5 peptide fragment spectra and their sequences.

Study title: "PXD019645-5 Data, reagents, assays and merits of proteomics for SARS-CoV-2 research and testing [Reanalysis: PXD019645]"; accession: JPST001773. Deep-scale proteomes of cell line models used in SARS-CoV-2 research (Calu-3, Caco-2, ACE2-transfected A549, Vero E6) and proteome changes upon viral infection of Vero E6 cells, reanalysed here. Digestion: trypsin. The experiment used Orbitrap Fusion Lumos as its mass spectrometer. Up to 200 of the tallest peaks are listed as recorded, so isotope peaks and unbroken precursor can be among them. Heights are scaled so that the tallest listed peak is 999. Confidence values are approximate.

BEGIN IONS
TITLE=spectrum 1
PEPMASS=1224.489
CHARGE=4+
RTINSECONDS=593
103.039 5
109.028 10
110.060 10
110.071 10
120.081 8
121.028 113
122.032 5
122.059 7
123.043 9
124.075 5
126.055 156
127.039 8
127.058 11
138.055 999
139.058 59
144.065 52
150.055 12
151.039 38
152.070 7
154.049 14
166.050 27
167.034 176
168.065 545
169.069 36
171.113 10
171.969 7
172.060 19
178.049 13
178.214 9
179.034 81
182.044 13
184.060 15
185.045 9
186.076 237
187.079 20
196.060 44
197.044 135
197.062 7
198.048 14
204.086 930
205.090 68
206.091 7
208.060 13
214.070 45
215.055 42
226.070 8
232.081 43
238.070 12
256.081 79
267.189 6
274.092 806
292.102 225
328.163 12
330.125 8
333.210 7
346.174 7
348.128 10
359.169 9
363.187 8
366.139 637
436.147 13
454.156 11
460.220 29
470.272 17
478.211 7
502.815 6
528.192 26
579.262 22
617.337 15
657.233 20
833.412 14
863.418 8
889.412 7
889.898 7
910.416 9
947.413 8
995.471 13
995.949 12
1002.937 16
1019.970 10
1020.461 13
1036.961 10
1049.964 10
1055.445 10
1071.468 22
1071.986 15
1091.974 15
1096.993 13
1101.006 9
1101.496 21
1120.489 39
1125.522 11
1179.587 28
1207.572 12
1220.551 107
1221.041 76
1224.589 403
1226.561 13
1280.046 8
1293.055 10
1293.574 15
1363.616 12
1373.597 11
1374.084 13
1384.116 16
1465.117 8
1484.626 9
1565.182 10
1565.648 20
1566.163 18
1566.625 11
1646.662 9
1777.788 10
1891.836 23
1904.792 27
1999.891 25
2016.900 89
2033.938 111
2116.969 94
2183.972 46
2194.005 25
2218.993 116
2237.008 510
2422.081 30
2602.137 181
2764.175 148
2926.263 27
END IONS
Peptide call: TPFNPN(+2861.00)HTYESEFHVSK (90%)
Modifications: an N-glycan of composition HexNAc5Hex6NeuAc3 on N6
Peak labels: HexNAc fragment oxonium (138.055), HexNAc oxonium (204.086), NeuAc-H2O oxonium (274.092), HexHexNAc oxonium (366.139), HexNAc-2H2O oxonium (168.065), Y1 (2237.008), HexNAc-H2O oxonium (186.076), NeuAc oxonium (292.102), Y3 (2602.137), Y4 (2764.175), Y0 (2033.938), Y2++ (1220.551), HexNAc oxonium M+1 (205.090), HexNAc fragment oxonium M+1 (139.058), HexNAc fragment oxonium (144.065), HexNAc-2H2O oxonium M+1 (169.069), b(4) (460.220), Y5 (2926.263), Hex2HexNAc oxonium (528.192), HexNAc-H2O oxonium M+1 (187.079), HexHexNAcNeuAc oxonium (657.233), y(4) (470.272), y(5) (617.337), y(7) (833.412), y(10) (1226.561), b(3)-H2O (328.163), y(11) (1363.616), y(9) (1125.522), b(9)-NH3 (1055.445), internal PFN (359.169), HexNAc oxonium M+2 (206.091)

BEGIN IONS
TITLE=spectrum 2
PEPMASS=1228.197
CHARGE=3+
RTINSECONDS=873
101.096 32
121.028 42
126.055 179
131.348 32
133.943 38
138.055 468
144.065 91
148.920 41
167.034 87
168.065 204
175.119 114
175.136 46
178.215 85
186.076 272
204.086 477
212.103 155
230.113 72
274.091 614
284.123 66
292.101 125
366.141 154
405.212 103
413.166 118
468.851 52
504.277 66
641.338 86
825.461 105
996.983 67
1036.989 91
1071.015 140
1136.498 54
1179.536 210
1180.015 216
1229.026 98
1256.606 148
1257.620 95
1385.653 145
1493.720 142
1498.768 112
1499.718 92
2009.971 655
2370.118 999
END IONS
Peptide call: GTAMPGEEVLESSQEALHVTER plus O-linked sugar of composition HexNAc2Hex2NeuAc2 (+1312.455 Da), site not determined (90%)
Peak labels: Y0 (2370.118), y(18) (2009.971), NeuAc-H2O oxonium (274.091), HexNAc oxonium (204.086), HexNAc fragment oxonium (138.055), HexNAc-H2O oxonium (186.076), HexNAc-2H2O oxonium (168.065), b(3)-H2O (212.103), HexHexNAc oxonium (366.141), y(11) (1256.606), y(12) (1385.653), y(19)++ (1071.015), NeuAc oxonium (292.101), internal PGEE (413.166), y(1) (175.119), y(13) (1498.768), y(7) (825.461), y(3) (405.212), HexNAc fragment oxonium (144.065), y(5) (641.338), b(3) (230.113), y(18)-NH3++ (996.983), internal PGE (284.123), y(4) (504.277)

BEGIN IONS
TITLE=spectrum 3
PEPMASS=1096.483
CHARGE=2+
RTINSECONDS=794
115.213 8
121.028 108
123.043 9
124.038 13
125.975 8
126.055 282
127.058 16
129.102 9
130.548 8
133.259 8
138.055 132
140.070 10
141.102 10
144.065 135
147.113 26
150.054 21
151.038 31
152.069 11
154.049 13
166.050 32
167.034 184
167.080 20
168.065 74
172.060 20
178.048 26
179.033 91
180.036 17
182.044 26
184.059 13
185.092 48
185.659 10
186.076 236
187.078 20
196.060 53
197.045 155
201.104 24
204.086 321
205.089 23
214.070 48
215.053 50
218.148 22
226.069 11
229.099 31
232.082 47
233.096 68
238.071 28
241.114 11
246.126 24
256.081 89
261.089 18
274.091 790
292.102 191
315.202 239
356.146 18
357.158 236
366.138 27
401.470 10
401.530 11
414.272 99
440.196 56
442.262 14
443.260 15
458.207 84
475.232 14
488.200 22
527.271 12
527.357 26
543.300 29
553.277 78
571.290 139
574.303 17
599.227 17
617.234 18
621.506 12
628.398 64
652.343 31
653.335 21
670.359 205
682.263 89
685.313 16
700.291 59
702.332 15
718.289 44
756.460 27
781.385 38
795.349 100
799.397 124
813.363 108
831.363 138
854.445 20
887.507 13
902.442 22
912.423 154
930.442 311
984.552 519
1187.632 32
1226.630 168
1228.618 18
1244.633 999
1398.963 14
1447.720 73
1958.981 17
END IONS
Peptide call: EMPMQT(+947.32)LVPAK (90%)
Modifications: O-linked sugar of composition HexNAc1Hex1NeuAc2 on T6
Peak labels: Y0 (1244.633), NeuAc-H2O oxonium (274.091), y(9) (984.552), HexNAc oxonium (204.086), b(8) (930.442), y(3) (315.202), HexNAc-H2O oxonium (186.076), internal PMQ (357.158), internal PMQTLV (670.359), NeuAc oxonium (292.102), b(8)-H2O (912.423), internal PMQTL (571.290), b(7) (831.363), HexNAc fragment oxonium (144.065), HexNAc fragment oxonium (138.055), b(7)-H2O (813.363), y(4) (414.272), internal PMQT (458.207), HexNAc-2H2O oxonium (168.065), Y1 (1447.720), a(2) (233.096), y(6) (628.398), b(6)-H2O (700.291), b(6) (718.289), internal MP (229.099), y(7) (756.460), HexHexNAc oxonium (366.138), y(5) (527.357), y(1) (147.113), internal MP-CO (201.104), HexNAc oxonium M+1 (205.089), y(2) (218.148), a(8) (902.442), internal MPMQ (488.200), HexNAc-H2O oxonium M+1 (187.078), b(5) (617.234), b(2) (261.089), b(5)-H2O (599.227), internal QTLV (442.262), y(8) (887.507), y(1)-H2O (129.102)

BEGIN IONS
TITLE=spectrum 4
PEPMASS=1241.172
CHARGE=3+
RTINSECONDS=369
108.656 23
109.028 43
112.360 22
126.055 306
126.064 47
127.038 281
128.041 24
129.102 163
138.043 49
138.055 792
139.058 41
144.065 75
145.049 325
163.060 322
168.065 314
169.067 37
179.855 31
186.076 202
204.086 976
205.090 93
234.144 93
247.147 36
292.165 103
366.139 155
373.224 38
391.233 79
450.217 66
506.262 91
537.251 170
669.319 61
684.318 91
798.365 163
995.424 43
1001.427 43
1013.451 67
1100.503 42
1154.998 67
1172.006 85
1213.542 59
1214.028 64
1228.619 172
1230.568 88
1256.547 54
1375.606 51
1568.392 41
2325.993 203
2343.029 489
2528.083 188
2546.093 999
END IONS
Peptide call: YKVDYESQSTDTQN(+1378.48)FSSESK (90%)
Modifications: an N-glycan of composition HexNAc2Hex6 on N14
Peak labels: Y1 (2546.093), HexNAc oxonium (204.086), HexNAc fragment oxonium (138.055), Y0 (2343.029), HexNAc-2H2O oxonium (168.065), HexNAc-H2O oxonium (186.076), y(5) (537.251), y(1)-H2O (129.102), b(6) (798.365), HexHexNAc oxonium (366.139), b(2) (292.165), HexNAc oxonium M+1 (205.090), y(2) (234.144), b(4) (506.262), y(6) (684.318), Y0++ (1172.006), b(3) (391.233), HexNAc fragment oxonium (144.065), b(8) (1013.451), y(4) (450.217), b(5) (669.319), HexNAc fragment oxonium M+1 (139.058), b(3)-H2O (373.224), HexNAc-2H2O oxonium M+1 (169.067)

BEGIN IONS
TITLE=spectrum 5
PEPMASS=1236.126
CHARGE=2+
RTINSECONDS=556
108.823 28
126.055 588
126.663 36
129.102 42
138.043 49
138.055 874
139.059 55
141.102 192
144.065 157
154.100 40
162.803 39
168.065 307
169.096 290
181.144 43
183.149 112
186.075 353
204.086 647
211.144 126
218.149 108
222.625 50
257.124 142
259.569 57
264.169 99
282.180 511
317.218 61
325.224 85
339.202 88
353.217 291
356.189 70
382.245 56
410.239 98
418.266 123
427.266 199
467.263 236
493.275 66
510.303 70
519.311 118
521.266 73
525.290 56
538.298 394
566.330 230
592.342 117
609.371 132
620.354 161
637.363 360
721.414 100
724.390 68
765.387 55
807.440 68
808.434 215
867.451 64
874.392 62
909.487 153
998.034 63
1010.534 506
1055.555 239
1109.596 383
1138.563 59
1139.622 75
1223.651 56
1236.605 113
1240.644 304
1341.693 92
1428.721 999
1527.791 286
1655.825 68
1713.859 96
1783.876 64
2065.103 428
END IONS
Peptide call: APLAGQVSTMVTTSTTTTVAK plus O-linked sugar of composition HexNAc2 (+406.159 Da), site not determined (90%)
Peak labels: y(14) (1428.721), HexNAc fragment oxonium (138.055), HexNAc oxonium (204.086), b(3) (282.180), y(10) (1010.534), Y0 (2065.103), b(6) (538.298), y(11) (1109.596), b(7) (637.363), HexNAc-H2O oxonium (186.075), HexNAc-2H2O oxonium (168.065), y(12) (1240.644), b(4) (353.217), b(2) (169.096), y(15) (1527.791), b(11) (1055.555), internal PLAGQ (467.263), internal PLAGQV (566.330), y(8) (808.434), a(2) (141.102), y(6) (620.354), HexNAc fragment oxonium (144.065), y(9) (909.487), internal AGQ (257.124), a(7) (609.371), internal PL (211.144), y(4) (418.266), y(5) (519.311), internal PL-CO (183.149), y(2) (218.149), y(7) (721.414), b(3)-H2O (264.169), b(5) (410.239), y(13) (1341.693), internal PLAG (339.202), a(4) (325.224), b(6)-NH3 (521.266), a(6) (510.303), internal AGQV (356.189), b(8) (724.390), b(9)-H2O (807.440), y(16) (1655.825), y(3) (317.218), a(5) (382.245), HexNAc fragment oxonium M+1 (139.059), y(1)-H2O (129.102)